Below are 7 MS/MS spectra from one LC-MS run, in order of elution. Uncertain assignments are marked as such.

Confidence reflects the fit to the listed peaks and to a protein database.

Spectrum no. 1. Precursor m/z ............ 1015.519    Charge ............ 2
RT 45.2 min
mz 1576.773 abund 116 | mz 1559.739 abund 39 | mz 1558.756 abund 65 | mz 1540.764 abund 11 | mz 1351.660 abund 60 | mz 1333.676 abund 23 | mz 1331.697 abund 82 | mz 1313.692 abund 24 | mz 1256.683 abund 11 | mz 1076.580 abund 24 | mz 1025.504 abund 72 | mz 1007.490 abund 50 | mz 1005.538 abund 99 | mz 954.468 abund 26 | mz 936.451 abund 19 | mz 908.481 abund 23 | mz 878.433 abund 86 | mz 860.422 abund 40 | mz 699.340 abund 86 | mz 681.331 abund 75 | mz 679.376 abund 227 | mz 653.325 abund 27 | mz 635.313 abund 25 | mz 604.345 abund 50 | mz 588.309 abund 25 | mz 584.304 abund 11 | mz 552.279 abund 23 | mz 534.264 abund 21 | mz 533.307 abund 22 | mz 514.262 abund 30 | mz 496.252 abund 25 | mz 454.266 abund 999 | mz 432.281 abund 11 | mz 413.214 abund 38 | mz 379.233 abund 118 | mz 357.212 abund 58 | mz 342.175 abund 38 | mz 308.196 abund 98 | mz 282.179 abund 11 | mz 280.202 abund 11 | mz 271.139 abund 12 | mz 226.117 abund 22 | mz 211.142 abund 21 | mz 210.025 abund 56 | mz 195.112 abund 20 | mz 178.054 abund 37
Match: GAAAAATGQPGTAPAGTPGAPPLAG
Certainty: 90%
Annotation: 454.266 = y5; 679.376 = y8; 379.233 = internal APPL; 1576.773 = b20; 1005.538 = y12; 308.196 = internal PPL; 699.340 = b9; 1331.697 = y16; 681.331 = b9-H2O; 1025.504 = b13; 1558.756 = b20-H2O; 1351.660 = b17; 357.212 = y4; 1007.490 = b13-H2O; 1559.739 = b20-NH3; 413.214 = b6; 342.175 = b5; 514.262 = b7; 954.468 = b12; 496.252 = b7-H2O; 1076.580 = y13; 1313.692 = y16-H2O; 908.481 = y11; 226.117 = internal QP; 533.307 = internal PGAPPL; 211.142 = internal PL; 195.112 = internal PP; 936.451 = b12-H2O; 271.139 = b4; 282.179 = internal PLA

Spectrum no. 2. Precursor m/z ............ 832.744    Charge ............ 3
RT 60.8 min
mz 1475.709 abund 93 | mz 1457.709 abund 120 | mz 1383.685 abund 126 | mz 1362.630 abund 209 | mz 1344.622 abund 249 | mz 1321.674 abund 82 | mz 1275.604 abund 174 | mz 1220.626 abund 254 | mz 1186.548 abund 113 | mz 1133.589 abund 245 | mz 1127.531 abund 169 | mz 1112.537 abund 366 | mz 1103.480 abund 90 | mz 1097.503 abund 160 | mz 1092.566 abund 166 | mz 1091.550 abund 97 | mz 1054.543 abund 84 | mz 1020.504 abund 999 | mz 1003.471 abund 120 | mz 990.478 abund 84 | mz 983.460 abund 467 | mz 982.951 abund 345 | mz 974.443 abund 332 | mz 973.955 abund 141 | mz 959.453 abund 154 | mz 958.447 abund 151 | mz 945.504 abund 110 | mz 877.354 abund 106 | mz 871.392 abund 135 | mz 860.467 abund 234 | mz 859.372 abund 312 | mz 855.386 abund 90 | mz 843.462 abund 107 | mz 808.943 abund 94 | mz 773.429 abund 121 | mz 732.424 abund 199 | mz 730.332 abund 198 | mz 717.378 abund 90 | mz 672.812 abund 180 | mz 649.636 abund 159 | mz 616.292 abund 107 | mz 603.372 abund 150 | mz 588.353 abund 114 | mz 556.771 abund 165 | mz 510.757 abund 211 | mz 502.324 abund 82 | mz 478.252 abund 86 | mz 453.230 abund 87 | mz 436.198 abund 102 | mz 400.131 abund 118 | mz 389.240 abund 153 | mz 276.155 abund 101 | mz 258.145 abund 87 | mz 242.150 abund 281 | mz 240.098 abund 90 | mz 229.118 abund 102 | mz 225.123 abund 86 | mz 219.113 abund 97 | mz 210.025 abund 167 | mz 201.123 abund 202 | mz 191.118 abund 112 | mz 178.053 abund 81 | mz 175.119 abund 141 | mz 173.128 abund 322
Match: IQTLEHNFEYSIC(cam)QETLLEK via the M+1 peak
Certainty: 99%
Annotation: 1020.504 = y8; 1112.537 = b9; 173.128 = internal SI-CO; 242.150 = b2; 1220.626 = y10; 1344.622 = b11-H2O; 1133.589 = y9; 860.467 = y7; 510.757 = y8^2+; 1362.630 = b11; 201.123 = internal SI; 732.424 = y6; 672.812 = b11-H2O^2+; 1275.604 = b10; 1127.531 = y18^2+; 556.771 = b9^2+; 389.240 = y3; 603.372 = y5; 1383.685 = y11; 1003.471 = y8-NH3; 1457.709 = b12-H2O; 276.155 = y2; 1475.709 = b12; 258.145 = y2-H2O; 225.123 = b2-NH3; 502.324 = y4

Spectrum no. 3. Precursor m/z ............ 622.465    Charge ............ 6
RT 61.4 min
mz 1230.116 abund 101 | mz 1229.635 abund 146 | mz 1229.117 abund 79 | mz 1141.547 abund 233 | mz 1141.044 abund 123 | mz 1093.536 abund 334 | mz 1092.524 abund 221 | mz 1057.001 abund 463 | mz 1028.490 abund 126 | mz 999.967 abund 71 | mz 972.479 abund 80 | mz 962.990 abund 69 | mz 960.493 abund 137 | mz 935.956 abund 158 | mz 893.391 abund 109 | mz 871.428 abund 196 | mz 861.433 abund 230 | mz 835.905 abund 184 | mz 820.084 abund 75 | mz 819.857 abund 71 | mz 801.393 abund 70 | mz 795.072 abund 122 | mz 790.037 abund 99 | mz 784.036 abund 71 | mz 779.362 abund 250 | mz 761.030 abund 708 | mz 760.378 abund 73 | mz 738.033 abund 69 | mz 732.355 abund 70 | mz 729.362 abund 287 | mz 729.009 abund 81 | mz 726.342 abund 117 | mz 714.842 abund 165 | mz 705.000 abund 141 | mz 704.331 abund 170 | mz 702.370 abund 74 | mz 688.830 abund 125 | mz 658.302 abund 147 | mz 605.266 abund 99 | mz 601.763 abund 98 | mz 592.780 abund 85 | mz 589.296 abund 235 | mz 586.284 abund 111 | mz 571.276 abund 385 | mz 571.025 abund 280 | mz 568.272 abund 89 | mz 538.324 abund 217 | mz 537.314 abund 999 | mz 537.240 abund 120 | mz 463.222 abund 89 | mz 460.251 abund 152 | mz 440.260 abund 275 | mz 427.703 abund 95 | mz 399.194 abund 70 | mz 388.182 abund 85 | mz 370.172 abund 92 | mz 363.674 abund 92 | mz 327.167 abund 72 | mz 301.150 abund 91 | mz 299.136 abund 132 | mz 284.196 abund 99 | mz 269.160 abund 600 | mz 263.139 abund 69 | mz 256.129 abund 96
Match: STAPSAAASASASAAASSPAGGGAEALELLEHC(cam)GVC(cam)RER via the M+2 peak
Certainty: 90%
Annotation: 761.030 = y21^3+; 1057.001 = y19^2+; 779.362 = y12^2+; 1141.547 = y21^2+ isotope; 1092.524 = y20^2+; 871.428 = y14^2+; 835.905 = y13^2+; 714.842 = y11^2+; 935.956 = y15^2+; 658.302 = y10^2+; 705.000 = y19^3+; 1028.490 = y18^2+; 1141.044 = y21^2+; 537.240 = y8^2+; 726.342 = b9-H2O; 586.284 = b7; 790.037 = y22^3+; 601.763 = y9^2+; 256.129 = internal APS; 301.150 = internal SAAA; 568.272 = b7-H2O; 327.167 = internal APSA; 999.967 = y17^2+

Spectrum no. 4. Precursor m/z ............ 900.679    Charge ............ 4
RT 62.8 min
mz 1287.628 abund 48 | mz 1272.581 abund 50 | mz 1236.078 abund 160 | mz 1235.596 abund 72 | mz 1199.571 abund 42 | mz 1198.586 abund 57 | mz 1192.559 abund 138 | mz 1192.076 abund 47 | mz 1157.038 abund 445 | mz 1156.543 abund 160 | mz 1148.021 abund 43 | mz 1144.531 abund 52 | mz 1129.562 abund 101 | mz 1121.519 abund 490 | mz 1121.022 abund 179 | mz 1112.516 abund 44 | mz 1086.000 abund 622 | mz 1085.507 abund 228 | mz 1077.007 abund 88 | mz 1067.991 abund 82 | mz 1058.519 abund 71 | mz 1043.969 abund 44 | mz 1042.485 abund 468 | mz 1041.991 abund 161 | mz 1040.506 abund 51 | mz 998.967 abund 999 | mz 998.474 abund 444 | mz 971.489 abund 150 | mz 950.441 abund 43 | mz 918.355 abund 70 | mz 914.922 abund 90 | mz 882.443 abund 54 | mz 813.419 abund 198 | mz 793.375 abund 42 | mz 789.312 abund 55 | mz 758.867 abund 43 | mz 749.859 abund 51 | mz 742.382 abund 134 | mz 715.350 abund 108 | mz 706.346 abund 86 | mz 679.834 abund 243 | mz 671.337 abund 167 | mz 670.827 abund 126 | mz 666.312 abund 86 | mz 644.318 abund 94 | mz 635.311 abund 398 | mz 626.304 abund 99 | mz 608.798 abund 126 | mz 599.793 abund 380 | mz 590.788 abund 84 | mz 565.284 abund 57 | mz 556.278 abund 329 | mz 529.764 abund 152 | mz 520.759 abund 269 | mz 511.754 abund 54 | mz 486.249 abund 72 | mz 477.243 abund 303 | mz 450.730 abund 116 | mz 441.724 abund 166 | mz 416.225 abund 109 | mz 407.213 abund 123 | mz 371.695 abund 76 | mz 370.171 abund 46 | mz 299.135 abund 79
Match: RSTAPSAAASASASAAASSPAGGGAEALELLEHC(cam)GVC(cam)R via the M+1 peak
Certainty: 50%
Annotation: 998.967 = b25-NH3^2+; 1086.000 = y21^2+ isotope; 1121.519 = y22^2+ isotope; 1042.485 = y20^2+ isotope; 1157.038 = y23^2+ isotope; 998.474 = y19^2+; 635.311 = b15-H2O^2+; 599.793 = b14-H2O^2+; 556.278 = b13-H2O^2+; 477.243 = b11-H2O^2+; 520.759 = b12-H2O^2+; 679.834 = b16^2+; 1085.507 = y21^2+; 813.419 = b9; 1121.022 = y22^2+; 441.724 = b10-H2O^2+; 1041.991 = y20^2+; 1156.543 = y23^2+; 529.764 = b12^2+; 971.489 = b11; 742.382 = b8; 608.798 = b14^2+; 670.827 = b16-H2O^2+; 407.213 = b9^2+; 450.730 = b10^2+; 416.225 = b4; 715.350 = b17^2+; 1129.562 = b13; 644.318 = b15^2+; 706.346 = b17-H2O^2+; 371.695 = b8^2+; 486.249 = b11^2+; 1058.519 = b12; 1198.586 = b14-H2O; 565.284 = b13^2+; 882.443 = b10-H2O; 1040.506 = b12-H2O; 749.859 = b18-H2O^2+; 1272.581 = y10; 1287.628 = b15; 758.867 = b18^2+; 1148.021 = y23-NH3^2+; 793.375 = y13^2+; 1199.571 = b14-NH3

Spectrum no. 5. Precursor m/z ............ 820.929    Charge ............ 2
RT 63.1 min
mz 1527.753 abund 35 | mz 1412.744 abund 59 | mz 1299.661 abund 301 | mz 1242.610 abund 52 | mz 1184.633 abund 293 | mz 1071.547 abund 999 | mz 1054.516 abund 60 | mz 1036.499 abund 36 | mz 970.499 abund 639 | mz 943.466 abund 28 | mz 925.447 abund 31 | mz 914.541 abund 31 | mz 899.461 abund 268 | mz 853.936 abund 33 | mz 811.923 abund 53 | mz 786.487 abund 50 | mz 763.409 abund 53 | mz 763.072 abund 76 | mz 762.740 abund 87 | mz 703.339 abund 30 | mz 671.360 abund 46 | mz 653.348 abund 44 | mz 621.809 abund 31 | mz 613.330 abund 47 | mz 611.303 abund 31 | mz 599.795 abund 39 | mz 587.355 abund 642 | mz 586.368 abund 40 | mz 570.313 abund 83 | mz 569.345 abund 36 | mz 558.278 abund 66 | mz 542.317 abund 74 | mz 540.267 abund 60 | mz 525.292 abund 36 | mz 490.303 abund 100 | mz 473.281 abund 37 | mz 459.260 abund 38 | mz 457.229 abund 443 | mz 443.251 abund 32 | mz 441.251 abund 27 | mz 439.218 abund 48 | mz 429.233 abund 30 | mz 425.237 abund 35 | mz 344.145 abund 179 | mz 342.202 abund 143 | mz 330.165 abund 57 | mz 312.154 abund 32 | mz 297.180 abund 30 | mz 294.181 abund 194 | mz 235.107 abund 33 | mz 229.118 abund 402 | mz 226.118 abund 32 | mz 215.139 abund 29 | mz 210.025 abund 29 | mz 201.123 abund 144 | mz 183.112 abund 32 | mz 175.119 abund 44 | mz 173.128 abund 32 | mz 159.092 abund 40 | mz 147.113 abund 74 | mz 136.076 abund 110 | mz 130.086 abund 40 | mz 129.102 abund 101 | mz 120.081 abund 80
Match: LDLDLTAD(-h2o)SQPPVFK
Certainty: 55%
Could also be: LDLDLTADS(-h2o)QPPVFK (30%)
Annotation for the leading candidate: 1071.547 = y10; 587.355 = y5; 970.499 = y9; 457.229 = b4; 229.118 = b2; 1299.661 = y12; 1184.633 = y11; 899.461 = y8; 294.181 = y2; 344.145 = internal DLD; 201.123 = a2; 342.202 = b3; 129.102 = y1-H2O; 490.303 = y4; 570.313 = b5; 120.081 = imm(F); 542.317 = a5; 147.113 = y1; 1412.744 = y13; 330.165 = internal DLT; 811.923 = p-H2O^2+; 439.218 = b4-H2O; 671.360 = b6; 653.348 = b6-H2O; 130.086 = y1-NH3; 1036.499 = b10-H2O; 226.118 = internal QP; 312.154 = internal DLT-H2O; 443.251 = internal LDLT; 429.233 = a4; 215.139 = internal LT; 441.251 = internal PPVF

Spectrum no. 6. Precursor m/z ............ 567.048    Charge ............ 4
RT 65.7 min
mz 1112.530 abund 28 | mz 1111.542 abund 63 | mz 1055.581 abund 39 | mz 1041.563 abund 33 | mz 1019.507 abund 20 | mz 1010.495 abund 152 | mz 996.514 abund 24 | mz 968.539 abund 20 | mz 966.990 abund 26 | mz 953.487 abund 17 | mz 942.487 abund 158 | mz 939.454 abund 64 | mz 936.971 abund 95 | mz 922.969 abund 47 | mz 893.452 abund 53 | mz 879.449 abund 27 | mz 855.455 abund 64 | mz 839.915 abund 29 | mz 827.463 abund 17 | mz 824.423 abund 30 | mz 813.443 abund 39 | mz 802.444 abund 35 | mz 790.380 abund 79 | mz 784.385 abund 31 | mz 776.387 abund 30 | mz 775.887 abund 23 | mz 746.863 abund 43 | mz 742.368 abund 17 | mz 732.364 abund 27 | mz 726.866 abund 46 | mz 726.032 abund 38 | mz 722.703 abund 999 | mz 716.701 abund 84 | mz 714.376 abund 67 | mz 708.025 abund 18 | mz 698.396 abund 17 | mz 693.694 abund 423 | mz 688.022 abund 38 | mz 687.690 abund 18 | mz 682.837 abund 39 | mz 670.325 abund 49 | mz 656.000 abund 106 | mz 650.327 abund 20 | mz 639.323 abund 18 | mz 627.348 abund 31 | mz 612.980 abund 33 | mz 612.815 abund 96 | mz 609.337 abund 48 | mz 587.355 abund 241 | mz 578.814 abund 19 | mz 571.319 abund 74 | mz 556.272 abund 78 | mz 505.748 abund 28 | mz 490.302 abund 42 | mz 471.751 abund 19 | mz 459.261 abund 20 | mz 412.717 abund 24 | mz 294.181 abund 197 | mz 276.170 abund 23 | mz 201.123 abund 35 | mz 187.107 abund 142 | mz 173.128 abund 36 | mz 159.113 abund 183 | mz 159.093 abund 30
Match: VSLERLDLDLTADSQPPVFK, carrying a sodium ion in place of a proton (+21.982 Da) at an undetermined site
Certainty: 90%
Annotation: 722.703 = y19^3+; 693.694 = y18^3+; 587.355 = y5; 294.181 = y2; 159.113 = a2; 1010.495 = y9; 187.107 = b2; 656.000 = y17^3+; 612.815 = y11^2+; 936.971 = b17^2+; 556.272 = y10^2+; 939.454 = y8; 1111.542 = y10; 670.325 = y12^2+; 726.866 = y13^2+; 490.302 = y4; 813.443 = b7; 173.128 = internal SL-CO; 802.444 = y7; 201.123 = internal SL; 612.980 = y16^3+; 1041.563 = b9; 784.385 = y14^2+; 776.387 = b14^2+ isotope; 839.915 = b15^2+; 505.748 = y9^2+; 732.364 = b13^2+; 276.170 = y2-H2O; 775.887 = b14^2+

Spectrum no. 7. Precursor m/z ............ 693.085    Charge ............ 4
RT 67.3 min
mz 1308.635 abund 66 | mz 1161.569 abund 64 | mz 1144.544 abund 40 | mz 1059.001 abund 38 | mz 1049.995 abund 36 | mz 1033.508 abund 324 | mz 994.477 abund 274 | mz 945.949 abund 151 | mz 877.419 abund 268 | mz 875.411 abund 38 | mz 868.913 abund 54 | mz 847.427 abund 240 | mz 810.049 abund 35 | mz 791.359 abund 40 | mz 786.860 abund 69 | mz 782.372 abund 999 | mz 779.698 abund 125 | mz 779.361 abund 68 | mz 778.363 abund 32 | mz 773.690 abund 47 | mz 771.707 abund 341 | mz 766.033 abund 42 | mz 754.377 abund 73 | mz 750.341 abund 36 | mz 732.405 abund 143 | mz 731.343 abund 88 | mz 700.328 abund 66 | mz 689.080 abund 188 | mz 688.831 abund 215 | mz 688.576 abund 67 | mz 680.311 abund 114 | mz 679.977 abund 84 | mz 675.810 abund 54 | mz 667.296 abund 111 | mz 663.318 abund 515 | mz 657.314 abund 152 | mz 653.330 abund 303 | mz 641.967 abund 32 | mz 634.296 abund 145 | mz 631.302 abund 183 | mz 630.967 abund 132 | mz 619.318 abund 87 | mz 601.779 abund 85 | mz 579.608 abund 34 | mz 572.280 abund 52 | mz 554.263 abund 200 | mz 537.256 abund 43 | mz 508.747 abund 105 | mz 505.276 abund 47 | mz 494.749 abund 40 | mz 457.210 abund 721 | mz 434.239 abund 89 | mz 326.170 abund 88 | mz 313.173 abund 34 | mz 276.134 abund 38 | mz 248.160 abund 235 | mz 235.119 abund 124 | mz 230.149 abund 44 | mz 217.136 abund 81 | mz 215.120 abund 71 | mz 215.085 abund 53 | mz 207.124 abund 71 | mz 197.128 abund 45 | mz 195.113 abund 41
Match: M(ox)IVD(-h2o)PVEPHGEMKFQWDLNAWTK
Certainty: 80%
Annotation: 782.372 = b7; 457.210 = b4; 663.318 = y16^3+; 771.707 = y19^3+; 1033.508 = y8; 653.330 = b6; 994.477 = y16^2+; 877.419 = y14^2+; 847.427 = y7; 248.160 = y2; 688.831 = p-NH3^4+; 554.263 = b5; 689.080 = p-NH3^4+ isotope; 631.302 = y15^3+ isotope; 945.949 = y15^2+; 732.405 = y6; 630.967 = y15^3+; 779.698 = b20^3+ isotope; 235.119 = internal PH; 680.311 = b17^3+ isotope; 667.296 = b12^2+; 508.747 = b9^2+; 434.239 = y3; 326.170 = internal PVE; 731.343 = b13^2+; 619.318 = y5; 601.779 = b11^2+; 679.977 = b17^3+; 754.377 = a7; 207.124 = internal PH-CO; 779.361 = b20^3+; 688.576 = p-H2O^4+; 1308.635 = y10; 1161.569 = y9; 868.913 = b15^2+; 572.280 = y9-H2O^2+; 505.276 = y4; 197.128 = b2-CH4SO; 230.149 = y2-H2O; 537.256 = b10^2+; 1144.544 = y9-NH3; 1059.001 = y17^2+; 276.134 = internal FQ; 1049.995 = y17-H2O^2+; 579.608 = b15^3+

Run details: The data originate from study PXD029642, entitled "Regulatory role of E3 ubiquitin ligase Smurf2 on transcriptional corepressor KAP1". Sample: Homo sapiens. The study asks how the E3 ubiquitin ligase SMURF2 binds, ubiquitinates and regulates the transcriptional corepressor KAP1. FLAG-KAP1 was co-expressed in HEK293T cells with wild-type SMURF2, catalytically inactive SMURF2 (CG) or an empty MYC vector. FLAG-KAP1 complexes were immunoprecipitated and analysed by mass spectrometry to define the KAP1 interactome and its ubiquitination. Sample details: strain: HEK293T; material: cells; genotype: FLAG-KAP1 overexpression. Enzyme: trypsin. Acquisition details: instrument Q Exactive, fragmentation HCD.